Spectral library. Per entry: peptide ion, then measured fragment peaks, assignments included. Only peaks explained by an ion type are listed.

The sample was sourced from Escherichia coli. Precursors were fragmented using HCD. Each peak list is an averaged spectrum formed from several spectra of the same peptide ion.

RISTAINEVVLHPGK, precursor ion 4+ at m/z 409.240
- 129.102 (58) "y1-18"
- 130.086 (19) "y1-17"
- 147.113 (35) "y1"
- 186.124 (9) "y2-18"
- 204.135 (26) "y2"
- 301.187 (68) "y3"
- 343.160 (10) "internal NEV"
- 350.218 (24) "internal VLH"
- 438.246 (16) "y4"
- 440.261 (17) "b4-18"
- 458.271 (22) "b4"
- 501.313 (41) "a5"
- 529.309 (100) "b5"
- 551.328 (13) "y5"
- 650.398 (27) "y6"
- 749.468 (14) "y7"
Match probability: 99%

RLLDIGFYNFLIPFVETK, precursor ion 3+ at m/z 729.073
- 248.160 (11) "y2"
- 359.196 (13) "y3-18"
- 360.701 (13) "y6^2"
- 377.200 (9) "y3"
- 473.236 (16) "internal PFVE"
- 476.272 (12) "y4"
- 498.306 (15) "b4"
- 620.333 (28) "b10^2"
- 668.412 (22) "b6"
- 720.394 (100) "y6"
- 787.479 (11) "a7"
- 815.479 (50) "b7"
- 833.475 (31) "y7"
- 946.566 (18) "y8"
- 978.544 (19) "b8"
- 979.533 (10) "b8 iso1"
- 1092.583 (48) "b9"
- 1211.655 (11) "a10"
- 1239.658 (22) "b10"
- 1352.742 (16) "b11"
- 1353.726 (8) "y11-17"
Match probability: 99%

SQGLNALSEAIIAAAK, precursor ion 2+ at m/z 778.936
- 129.103 (29) "y1-18"
- 130.087 (8) "y1-17"
- 143.119 (11) "internal GL-28"
- 147.113 (18) "y1"
- 171.113 (12) "internal GL"
- 188.104 (8) "a2"
- 199.072 (15) "b2-17"
- 200.140 (8) "y2-18"
- 201.124 (10) "y2-17"
- 216.099 (84) "b2"
- 218.151 (15) "y2"
- 228.135 (8) "internal LN"
- 256.094 (11) "b3-17"
- 273.121 (100) "b3"
- 285.157 (12) "internal GLN"
- 289.188 (19) "y3"
- 356.194 (13) "internal GLNA"
- 358.211 (27) "a4"
- 360.227 (36) "y4"
- 386.205 (14) "b4"
- 473.310 (28) "y5"
- 483.221 (24) "b5-17"
- 553.275 (10) "b6-18"
- 554.260 (19) "b6-17"
- 571.286 (14) "b6"
- 586.394 (10) "y6"
- 657.438 (15) "y7"
- 786.477 (20) "y8"
- 873.508 (91) "y9"
- 986.594 (64) "y10"
- 1057.631 (38) "y11"
- 1171.674 (56) "y12"
- 1284.755 (8) "y13"
- 1341.781 (31) "y14"
Match probability: 99%

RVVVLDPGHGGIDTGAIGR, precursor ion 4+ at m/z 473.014
- 157.109 (9) "y1-18"
- 158.092 (12) "y1-17"
- 159.076 (8) "internal TG"
- 173.116 (11) "y3^2"
- 175.119 (39) "y1"
- 185.165 (27) "internal VL-28"
- 213.160 (9) "internal VL"
- 215.115 (13) "y2-17"
- 217.082 (12) "internal DT"
- 219.149 (50) "b4-17^2"
- 232.140 (59) "y2"
- 239.150 (8) "b2-17"
- 256.176 (9) "b2"
- 345.224 (72) "y3"
- 355.245 (16) "b3"
- 406.184 (11) "internal PGHGG"
- 416.262 (35) "y4"
- 426.318 (10) "a4"
- 454.308 (90) "b4"
- 519.267 (8) "internal PGHGGI"
- 544.303 (11) "b11^2"
- 567.397 (15) "b5"
- 574.331 (12) "y6"
- 658.359 (16) "b13^2"
- 682.425 (100) "b6"
- 836.496 (9) "b8"
Match probability: 99%